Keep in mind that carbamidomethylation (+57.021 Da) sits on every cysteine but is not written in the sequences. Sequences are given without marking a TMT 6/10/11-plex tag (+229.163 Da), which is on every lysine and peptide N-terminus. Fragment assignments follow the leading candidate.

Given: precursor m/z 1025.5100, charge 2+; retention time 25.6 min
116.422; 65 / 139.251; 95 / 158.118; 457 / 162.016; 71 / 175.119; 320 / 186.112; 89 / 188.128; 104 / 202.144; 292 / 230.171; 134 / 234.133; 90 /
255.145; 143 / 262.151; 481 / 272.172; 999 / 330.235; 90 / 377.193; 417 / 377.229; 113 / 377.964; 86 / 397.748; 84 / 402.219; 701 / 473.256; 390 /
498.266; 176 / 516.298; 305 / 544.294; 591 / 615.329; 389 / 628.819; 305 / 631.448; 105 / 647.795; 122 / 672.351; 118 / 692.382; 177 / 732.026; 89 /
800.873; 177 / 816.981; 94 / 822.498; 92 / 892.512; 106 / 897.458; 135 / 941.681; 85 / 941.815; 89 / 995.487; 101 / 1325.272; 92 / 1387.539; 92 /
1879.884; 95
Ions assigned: [(272.172, "y2+"), (402.219, "b2+"), (544.294, "b4+"), (473.256, "b3+"), (615.329, "b5+"), (175.119, "y1+"), (516.298, "a4+"), (498.266, "y4+"), (255.145, "y2-NH3+"), (897.458, "b9+"), (230.171, "intact tag"), (672.351, "b6+")]
Matches: {"GDAAAGPGAGAGAGAAAEPEPR": "90%"}
PTMs: only the fixed ones
Share of listed intensity explained: 50%
Cleavages seen: 9 of 21
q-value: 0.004
Protein match: Nucleoredoxin (Nxn, P97346)
Location: 62-83

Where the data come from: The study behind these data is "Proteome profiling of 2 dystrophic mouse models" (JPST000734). The sample was prepared from Mus musculus. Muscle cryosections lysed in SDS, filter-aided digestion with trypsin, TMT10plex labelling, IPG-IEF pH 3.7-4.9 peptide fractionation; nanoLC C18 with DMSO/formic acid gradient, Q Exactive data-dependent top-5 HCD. Sample conditions: strain: C57BL/6 background; material: tibialis anterior muscle; health: mixed: healthy and Duchenne muscular dystrophy models; multiplexed genotypes: wild type, mdx, mdx52 (3 mice each); fraction: IEF fraction 21. Protease used: trypsin. Setup: Q Exactive, HCD.